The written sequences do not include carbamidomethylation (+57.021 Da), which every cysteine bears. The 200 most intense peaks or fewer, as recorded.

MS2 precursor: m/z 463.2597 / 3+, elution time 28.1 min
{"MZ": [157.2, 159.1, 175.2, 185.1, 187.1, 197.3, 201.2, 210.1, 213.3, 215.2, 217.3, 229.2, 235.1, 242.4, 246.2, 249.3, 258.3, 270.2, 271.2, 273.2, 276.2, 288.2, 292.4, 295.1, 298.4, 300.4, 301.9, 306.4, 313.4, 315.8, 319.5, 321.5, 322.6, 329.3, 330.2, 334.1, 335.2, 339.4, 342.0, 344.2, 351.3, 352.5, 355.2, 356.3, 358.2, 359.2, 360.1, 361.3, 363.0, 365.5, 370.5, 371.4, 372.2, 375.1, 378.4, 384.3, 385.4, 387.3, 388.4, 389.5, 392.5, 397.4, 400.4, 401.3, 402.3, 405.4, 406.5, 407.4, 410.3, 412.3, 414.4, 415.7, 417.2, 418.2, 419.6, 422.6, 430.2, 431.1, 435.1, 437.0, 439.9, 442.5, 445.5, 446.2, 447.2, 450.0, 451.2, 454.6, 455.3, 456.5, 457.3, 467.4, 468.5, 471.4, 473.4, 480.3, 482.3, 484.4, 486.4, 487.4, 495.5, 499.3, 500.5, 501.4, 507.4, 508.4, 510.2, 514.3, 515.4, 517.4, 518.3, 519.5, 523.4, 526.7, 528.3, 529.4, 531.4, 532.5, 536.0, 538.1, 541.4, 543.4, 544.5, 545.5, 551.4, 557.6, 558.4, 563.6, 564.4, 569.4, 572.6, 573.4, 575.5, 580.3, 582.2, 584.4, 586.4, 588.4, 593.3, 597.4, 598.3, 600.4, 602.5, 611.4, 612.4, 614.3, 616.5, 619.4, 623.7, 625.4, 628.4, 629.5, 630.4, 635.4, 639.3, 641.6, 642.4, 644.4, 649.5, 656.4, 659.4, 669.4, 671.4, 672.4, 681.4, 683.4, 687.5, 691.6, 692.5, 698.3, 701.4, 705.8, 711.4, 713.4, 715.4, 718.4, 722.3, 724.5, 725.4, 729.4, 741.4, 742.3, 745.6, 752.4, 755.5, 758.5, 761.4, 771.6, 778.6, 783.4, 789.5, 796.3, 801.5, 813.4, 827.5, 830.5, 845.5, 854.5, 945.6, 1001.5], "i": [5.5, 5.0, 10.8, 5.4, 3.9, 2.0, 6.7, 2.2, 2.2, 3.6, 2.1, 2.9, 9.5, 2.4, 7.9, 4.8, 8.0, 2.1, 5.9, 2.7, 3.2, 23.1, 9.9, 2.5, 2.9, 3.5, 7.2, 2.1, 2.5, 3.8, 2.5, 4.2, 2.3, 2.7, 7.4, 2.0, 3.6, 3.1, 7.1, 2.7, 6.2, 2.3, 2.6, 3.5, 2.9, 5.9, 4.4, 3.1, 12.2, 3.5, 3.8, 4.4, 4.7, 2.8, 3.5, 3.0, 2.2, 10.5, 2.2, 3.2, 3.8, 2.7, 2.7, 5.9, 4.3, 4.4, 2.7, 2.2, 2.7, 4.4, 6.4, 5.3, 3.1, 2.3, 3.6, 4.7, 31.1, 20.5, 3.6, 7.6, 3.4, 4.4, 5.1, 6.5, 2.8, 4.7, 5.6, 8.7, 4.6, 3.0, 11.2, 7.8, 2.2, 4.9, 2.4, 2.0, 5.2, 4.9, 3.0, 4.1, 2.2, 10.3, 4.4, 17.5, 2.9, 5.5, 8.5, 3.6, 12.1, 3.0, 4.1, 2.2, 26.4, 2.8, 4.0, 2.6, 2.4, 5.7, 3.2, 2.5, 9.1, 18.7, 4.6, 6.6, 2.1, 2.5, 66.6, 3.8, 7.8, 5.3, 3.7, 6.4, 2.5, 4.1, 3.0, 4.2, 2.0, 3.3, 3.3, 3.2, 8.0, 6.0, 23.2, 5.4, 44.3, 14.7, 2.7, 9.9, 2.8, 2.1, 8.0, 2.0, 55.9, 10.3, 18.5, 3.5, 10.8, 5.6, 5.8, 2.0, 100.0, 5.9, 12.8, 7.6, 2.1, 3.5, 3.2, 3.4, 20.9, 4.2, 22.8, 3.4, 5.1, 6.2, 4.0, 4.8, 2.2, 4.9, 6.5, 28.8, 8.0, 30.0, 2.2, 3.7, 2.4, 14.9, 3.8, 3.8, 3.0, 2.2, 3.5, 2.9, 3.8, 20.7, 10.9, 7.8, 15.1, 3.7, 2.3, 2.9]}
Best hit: GRDTISVTGNVLR
Certainty: 0.99
Mods: none; Monoisotopic mass: 1386.7579 Da; Intensity explained: 35%; Backbone bonds with an ion: 9 of 12; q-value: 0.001; Observed mass: 1386.757 Da; Order not shown by the fragments: G1-T4
Explained peaks: 175.2 y1 | 288.2 y2 | 387.3 y3 | 388.4 y3 iso1 | 430.2 b4 | 457.3 prec-H2O(3+) | 501.4 y4 | 543.4 b5 | 544.5 b5 iso1 | 558.4 y5 | 598.3 b12-H2O(2+) | 612.4 b6-H2O | 630.4 b6 | 659.4 y6 | 729.4 b7 | 758.5 y7 | 813.4 b8-NH3 | 827.5 y8-H2O | 830.5 b8 | 845.5 y8 | 1001.5 b10

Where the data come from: The study cultivates the Antarctic nanohaloarchaeon Candidatus Nanohaloarchaeum antarcticus and shows it depends on the haloarchaeal host Halorubrum lacusprofundi. Proteomics of an enrichment co-culture rich in the nanohaloarchaeon assessed its metabolic pathways and the very large SPEARE protein. Protein from one culture was separated by gel electrophoresis into molecular-weight slices, and each slice was analysed. Cell pellet bead-beaten in RIPA buffer; proteins separated on 3-8% Tris-acetate gel, silver-stained, sliced by size range, reduced, alkylated, trypsin-digested in gel; nanoLC-MS/MS on Orbitrap Fusion Lumos. Conditions of this sample: run type: fraction series; organism: Candidatus Nanohaloarchaeum antarcticus with Halorubrum lacusprofundi (enrichment co-culture); material: cells (whole cell protein extract); extract: SDS-PAGE gel slice, in-gel trypsin digest; fraction: gel slice 95-175 kDa. Digestion enzyme: trypsin. Source instrument: Orbitrap Fusion Lumos. Expect fragment mass errors of up to 0.5 m/z.